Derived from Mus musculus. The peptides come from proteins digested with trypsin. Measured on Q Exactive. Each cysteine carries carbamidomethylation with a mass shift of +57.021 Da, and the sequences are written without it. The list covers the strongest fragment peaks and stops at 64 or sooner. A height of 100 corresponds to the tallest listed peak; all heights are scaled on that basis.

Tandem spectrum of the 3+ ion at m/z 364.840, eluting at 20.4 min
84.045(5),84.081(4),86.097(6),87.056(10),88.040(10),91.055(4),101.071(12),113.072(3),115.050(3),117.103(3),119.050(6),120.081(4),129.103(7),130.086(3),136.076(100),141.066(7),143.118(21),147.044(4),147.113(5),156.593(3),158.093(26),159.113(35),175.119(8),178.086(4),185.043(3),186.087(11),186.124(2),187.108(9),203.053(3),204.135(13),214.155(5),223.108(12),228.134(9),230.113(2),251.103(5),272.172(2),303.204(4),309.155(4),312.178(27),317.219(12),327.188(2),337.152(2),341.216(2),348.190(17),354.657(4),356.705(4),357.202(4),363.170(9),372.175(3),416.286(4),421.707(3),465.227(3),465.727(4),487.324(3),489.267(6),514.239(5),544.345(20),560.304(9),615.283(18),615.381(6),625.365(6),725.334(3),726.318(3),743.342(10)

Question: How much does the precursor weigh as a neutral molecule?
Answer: M = (m/z − 1.00728) × 3 = 1091.498 Da.

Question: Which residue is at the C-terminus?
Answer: That is arginine (R).

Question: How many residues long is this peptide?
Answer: 9 amino acid residues.

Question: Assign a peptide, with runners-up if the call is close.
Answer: {"YSVQTSDHR": "99%"}

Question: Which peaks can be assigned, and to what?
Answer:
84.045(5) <immonium Q-NH3>,84.081(4) <none>,86.097(6) <none>,87.056(10) <none>,88.040(10) <immonium D>,91.055(4) <none>,101.071(12) <immonium Q>,113.072(3) <none>,115.050(3) <none>,117.103(3) <none>,119.050(6) <none>,120.081(4) <none>,129.103(7) <none>,130.086(3) <none>,136.076(100) <immonium Y>,141.066(7) <none>,143.118(21) <none>,147.044(4) <none>,147.113(5) <none>,156.593(3) <y(2) 2+>,158.093(26) <y(1)-NH3>,159.113(35) <SV-CO internal>,175.119(8) <y(1)>,178.086(4) <none>,185.043(3) <none>,186.087(11) <none>,186.124(2) <none>,187.108(9) <SV internal>,203.053(3) <none>,204.135(13) <none>,214.155(5) <none>,223.108(12) <a(2)>,228.134(9) <VQ internal>,230.113(2) <QT internal>,251.103(5) <b(2)>,272.172(2) <none>,303.204(4) <none>,309.155(4) <none>,312.178(27) <y(2)>,317.219(12) <none>,327.188(2) <none>,337.152(2) <none>,341.216(2) <none>,348.190(17) <none>,354.657(4) <none>,356.705(4) <none>,357.202(4) <none>,363.170(9) <y(6)-H2O 2+>,372.175(3) <y(6) 2+>,416.286(4) <none>,421.707(3) <y(7) 2+>,465.227(3) <y(8) 2+>,465.727(4) <y(8) 2+ M+1>,487.324(3) <none>,489.267(6) <none>,514.239(5) <y(4)>,544.345(20) <none>,560.304(9) <none>,615.283(18) <y(5)>,615.381(6) <none>,625.365(6) <none>,725.334(3) <y(6)-H2O>,726.318(3) <y(6)-NH3>,743.342(10) <y(6)>

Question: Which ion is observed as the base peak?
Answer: m/z 136.076 is due to immonium Y, that is, the immonium ion of tyrosine.

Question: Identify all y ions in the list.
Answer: y1, y2, y4, y5, y6, y7 and y8.

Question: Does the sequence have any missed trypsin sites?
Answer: Missed cleavages: none.